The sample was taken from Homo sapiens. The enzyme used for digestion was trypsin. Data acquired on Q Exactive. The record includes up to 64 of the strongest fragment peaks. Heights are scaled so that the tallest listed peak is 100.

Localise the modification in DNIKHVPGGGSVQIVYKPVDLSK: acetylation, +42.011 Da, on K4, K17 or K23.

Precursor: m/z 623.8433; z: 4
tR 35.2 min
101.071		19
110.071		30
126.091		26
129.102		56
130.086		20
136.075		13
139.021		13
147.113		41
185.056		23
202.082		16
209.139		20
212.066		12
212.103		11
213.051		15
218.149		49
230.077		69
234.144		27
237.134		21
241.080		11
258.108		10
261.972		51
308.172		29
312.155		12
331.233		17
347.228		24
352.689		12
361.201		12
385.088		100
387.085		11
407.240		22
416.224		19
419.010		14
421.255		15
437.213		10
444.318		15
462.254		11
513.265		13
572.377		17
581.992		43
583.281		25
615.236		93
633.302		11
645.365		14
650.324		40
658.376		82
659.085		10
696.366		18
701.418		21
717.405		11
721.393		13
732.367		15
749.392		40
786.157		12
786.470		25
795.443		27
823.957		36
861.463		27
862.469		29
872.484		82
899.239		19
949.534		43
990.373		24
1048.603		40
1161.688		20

It sits on K4: DNIK[Acetyl]HVPGGGSVQIVYKPVDLSK. When tested against y17+++ at 581.992, y17++ at 872.484 and y8+ at 949.534, the placement at K4 holds and the placement at K17 does not. The assignment to K4 agrees with y6+ at 658.376, y17++ at 872.484 and y8+ at 949.534, while the assignment to K23 does not.

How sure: very likely, 90%
Annotated peaks:
mz,ion
658.376,y6+
872.484,y17++
230.077,b2+
129.102,y1-H2O+
949.534,y8+
581.992,y17+++
147.113,y1+
749.392,b6+
650.324,b5+
1048.603,y9+
823.957,y16++
110.071,imm. H
308.172,internal K[Acetyl]H
234.144,y2+
795.443,y15++
126.091,imm. K(ac)-NH3
786.470,y7+
347.228,y3+
407.240,internal K[Acetyl]HV
237.134,internal HV
130.086,y1-NH3+
1161.688,y10+
209.139,internal HV-CO
101.071,imm. Q
202.082,a2+
213.051,b2-NH3+
421.255,internal IK[Acetyl]H
732.367,b6-NH3+
721.393,a6+
136.075,imm. Y
513.265,b4+
312.155,internal PVD
212.066,b2-H2O+
462.254,y4+
633.302,b5-NH3+
212.103,internal PGG
717.405,y20+++